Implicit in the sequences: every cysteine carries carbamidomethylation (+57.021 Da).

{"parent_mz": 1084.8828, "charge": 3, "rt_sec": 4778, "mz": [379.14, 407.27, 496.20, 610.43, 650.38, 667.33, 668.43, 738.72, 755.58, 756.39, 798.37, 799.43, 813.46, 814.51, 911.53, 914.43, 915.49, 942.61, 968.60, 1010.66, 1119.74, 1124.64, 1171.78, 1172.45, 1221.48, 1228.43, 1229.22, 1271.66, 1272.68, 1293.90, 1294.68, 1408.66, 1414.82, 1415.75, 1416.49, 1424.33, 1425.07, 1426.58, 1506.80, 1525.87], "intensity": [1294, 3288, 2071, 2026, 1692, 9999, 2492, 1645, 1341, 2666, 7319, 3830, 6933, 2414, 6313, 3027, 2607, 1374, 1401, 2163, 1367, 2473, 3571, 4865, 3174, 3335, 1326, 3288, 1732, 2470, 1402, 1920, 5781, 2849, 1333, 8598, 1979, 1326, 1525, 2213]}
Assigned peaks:
| m/z | ion |
|---|---|
| 496.20 | y4 |
| 610.43 | y5 +N |
| 667.33 | y6 +G |
| 798.37 | y7 +M |
| 911.53 | y8 +L |
| 1010.66 | y9 +V |
| 1124.64 | y10 +N |
| 1271.66 | y11 +F |
| 407.27 | b4 |
| 813.46 | b8 |
| 1525.87 | b15 |
| 1171.78 | b23++ |
| 1228.43 | b24++ +L |
| 1293.90 | b25++ +M |
| 650.38 | y6-NH3 |
| 1414.82 | y27-H2O++ |
| 379.14 | a4 |
| 914.43 | b9 or y17++ |
| 668.43 | y6 M+1 |
| 799.43 | y7 M+1 |
| 814.51 | b8 M+1 |
| 1272.68 | y11 M+1 |
Interpretation: DAGYPPLVTPSSQIVGTQAVFNVLMGNGEYK
Certainty: 0.90
Calculated mass: 3251.6173 Da | Bonds covered: 11 of 30 | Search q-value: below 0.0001 | From protein: Oxaloacetate decarboxylase (H641_04583, U1FCV3) | Position in protein: 332-362

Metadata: Source species: Cutibacterium granulosum DSM 20700. Proteins were subjected to digestion with trypsin. Instrument and fragmentation method: Orbitrap Fusion Lumos, CID. Expect fragment mass errors of up to 0.5 m/z.